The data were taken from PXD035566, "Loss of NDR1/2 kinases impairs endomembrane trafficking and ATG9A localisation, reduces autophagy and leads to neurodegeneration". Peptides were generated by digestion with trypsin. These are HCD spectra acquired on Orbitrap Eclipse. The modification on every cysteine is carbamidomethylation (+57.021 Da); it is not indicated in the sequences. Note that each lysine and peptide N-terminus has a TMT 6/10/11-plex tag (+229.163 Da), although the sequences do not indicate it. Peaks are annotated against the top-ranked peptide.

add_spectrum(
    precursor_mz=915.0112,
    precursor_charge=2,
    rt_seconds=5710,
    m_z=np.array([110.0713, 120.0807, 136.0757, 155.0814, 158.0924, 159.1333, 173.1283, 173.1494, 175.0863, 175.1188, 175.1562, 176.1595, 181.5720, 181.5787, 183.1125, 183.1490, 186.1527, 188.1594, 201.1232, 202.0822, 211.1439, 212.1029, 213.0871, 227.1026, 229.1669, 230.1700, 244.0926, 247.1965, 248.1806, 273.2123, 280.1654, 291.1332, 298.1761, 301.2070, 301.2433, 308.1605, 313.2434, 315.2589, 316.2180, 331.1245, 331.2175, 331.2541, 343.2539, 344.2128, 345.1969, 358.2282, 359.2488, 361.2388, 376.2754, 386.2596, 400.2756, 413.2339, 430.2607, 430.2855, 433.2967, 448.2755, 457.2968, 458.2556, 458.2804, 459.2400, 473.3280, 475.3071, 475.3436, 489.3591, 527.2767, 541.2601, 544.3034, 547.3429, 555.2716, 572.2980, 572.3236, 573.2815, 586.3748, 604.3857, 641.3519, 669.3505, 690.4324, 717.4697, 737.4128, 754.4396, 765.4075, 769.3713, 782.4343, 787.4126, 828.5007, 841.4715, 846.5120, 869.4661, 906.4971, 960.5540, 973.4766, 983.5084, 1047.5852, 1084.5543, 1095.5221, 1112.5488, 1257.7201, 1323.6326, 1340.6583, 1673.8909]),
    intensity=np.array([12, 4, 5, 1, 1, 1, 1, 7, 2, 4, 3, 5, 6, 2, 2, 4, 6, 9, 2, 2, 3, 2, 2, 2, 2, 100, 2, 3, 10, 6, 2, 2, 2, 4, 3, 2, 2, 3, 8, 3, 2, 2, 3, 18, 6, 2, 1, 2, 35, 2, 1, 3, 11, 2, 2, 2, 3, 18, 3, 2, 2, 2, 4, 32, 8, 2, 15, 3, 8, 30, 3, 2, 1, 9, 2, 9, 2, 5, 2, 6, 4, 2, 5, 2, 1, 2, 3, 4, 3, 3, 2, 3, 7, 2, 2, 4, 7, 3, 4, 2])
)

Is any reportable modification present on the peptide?
No, nothing to report.

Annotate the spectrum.
- y(1) +K, 376.2754
- y(2) +L, 489.3591
- y(3) +D, 604.3857
- y(4) +L, 717.4697
- y(5) +E, 846.5120
- y(6) +N, 960.5540
- y(7) +S, 1047.5852
- y(9) +PL, 1257.7201
- b(1) +N, 344.2128
- b(2) +N, 458.2556
- b(3) +N, 572.2980
- b(4) +P, 669.3505
- b(5) +L, 782.4343
- b(6) +S, 869.4661
- b(7) +N, 983.5084
- b(8) +E, 1112.5488
- b(10) +LD, 1340.6583
- y(1)-NH3, 359.2488
- y(3)-H2O, 586.3748
- y(5)-H2O, 828.5007
- y(8)-NH3 2+, 572.3236
- b(3)-NH3, 555.2716
- b(5)-NH3, 765.4075
- b(8)-NH3, 1095.5221
- b(10)-NH3, 1323.6326
- a(1), 316.2180
- a(2), 430.2607
- a(3), 544.3034
- a(4), 641.3519
- a(5), 754.4396
- a(6), 841.4715
- a(8), 1084.5543
- p-NH3 2+, 906.4971
- int LS-CO, 173.1283
- int LS-H2O, 183.1125
- int PL-CO, 183.1490
- int LS, 201.1232
- int SN, 202.0822
- int PL, 211.1439
- int NP, 212.1029
- int NE, 244.0926
- int PLS-H2O, 280.1654
- int PLS, 298.1761
- int SNE, 331.1245
- int PLSNE, 541.2601
- whole tag, 230.1700

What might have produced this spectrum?
NNNPLSNELDLK
Confidence: 99%

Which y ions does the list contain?
y1, y2, y3, y4, y5, y6, y7 and y9.

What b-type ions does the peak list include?
b1, b2, b3, b4, b5, b6, b7, b8 and b10.

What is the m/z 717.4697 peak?
At m/z 717.4697: y(4), corresponding to the last 4 residues (LDLK), charge 1+.